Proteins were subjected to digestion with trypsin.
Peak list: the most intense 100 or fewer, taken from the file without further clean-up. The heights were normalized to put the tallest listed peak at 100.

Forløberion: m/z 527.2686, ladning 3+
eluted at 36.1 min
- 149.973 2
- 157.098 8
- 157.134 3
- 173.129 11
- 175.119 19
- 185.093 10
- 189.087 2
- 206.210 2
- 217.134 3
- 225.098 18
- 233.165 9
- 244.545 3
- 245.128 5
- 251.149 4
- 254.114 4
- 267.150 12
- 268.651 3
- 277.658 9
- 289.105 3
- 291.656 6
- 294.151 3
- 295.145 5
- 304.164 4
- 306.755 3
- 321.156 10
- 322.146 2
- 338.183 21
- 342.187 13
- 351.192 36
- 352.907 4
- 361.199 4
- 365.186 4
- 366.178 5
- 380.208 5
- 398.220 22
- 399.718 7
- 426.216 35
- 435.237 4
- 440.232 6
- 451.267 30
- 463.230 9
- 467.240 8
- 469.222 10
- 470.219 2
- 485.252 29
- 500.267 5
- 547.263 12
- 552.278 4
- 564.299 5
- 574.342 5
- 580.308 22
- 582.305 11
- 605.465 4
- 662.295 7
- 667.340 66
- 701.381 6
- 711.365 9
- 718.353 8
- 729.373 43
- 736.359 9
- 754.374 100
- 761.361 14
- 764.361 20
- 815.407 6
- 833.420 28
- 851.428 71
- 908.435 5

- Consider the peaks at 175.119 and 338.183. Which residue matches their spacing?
  A difference of 163.064 is observed; it matches tyrosine (Y), residue mass 163.063.

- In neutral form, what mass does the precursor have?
  The value is 1578.784 Da, the product of (m/z − 1.00728) and 3.

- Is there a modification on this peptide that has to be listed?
  No.

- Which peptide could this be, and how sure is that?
  * FLHSPFPSSEIYR [0.99]

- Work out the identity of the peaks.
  [(157.098, "internal SP-CO"), (175.119, "y1"), (185.093, "internal SP"), (217.134, "internal PF-CO"), (225.098, "internal HS"), (233.165, "a2"), (245.128, "internal PF"), (251.149, "internal LH"), (291.656, "b5++"), (321.156, "y2-NH3"), (338.183, "y2"), (365.186, "b6++"), (380.208, "b3-H2O"), (398.220, "b3"), (426.216, "y7++"), (435.237, "internal LHSP"), (451.267, "y3"), (467.240, "b4-H2O"), (469.222, "internal HSPF"), (485.252, "b4"), (564.299, "b5-H2O"), (580.308, "y4"), (582.305, "b5"), (667.340, "y5"), (701.381, "a6"), (711.365, "b6-H2O"), (729.373, "b6"), (736.359, "y6-H2O"), (754.374, "y6"), (833.420, "y7-H2O"), (851.428, "y7")]

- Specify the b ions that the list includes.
  b3, b4, b5 and b6.

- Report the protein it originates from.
  Probable alpha,alpha-trehalose-phosphate synthase [UDP-forming] 10 (TPS10, O80738), residues 228 to 240 (other genes whose proteins hold it: 15).